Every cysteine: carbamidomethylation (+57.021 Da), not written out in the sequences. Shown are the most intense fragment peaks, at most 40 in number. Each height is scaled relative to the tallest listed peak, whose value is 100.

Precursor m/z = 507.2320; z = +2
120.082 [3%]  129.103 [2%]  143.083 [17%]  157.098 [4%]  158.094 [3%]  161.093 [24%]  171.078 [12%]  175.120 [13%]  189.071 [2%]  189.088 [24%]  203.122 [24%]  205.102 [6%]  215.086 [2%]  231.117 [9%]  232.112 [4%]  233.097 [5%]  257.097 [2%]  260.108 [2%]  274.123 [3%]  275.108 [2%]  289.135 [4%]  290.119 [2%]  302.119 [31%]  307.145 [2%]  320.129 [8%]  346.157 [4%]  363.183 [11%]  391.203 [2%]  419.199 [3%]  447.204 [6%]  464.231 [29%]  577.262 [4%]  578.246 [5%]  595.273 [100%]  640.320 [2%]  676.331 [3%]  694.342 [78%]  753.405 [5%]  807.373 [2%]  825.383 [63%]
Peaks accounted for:
595.273  y5
694.342  y6
825.383  y7
302.119  b3-H2O
464.231  y4
189.088  b2
161.093  a2
203.122  internal-MV-CO
175.120  y1
171.078  b2-H2O
363.183  y3
231.117  internal-MV
320.129  b3
447.204  y4-NH3
205.102  internal-TM-CO
578.246  y5-NH3
233.097  internal-TM
577.262  y5-H2O
289.135  y2-NH3
346.157  y3-NH3
158.094  y1-NH3
419.199  b4
676.331  y6-H2O
391.203  a4
290.119  internal-MTG
215.086  internal-TM-H2O
807.373  y7-H2O
189.071  internal-GM
Putative IDs: {"STMVMTGMR": 0.99}
Calculated mass: 1012.4504 Da
Intensity explained: 91%
Specificity: one end was not made by the enzyme

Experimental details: The peptides come from proteins digested with trypsin. Instrument: Orbitrap Exploris 480 (fragmentation by HCD).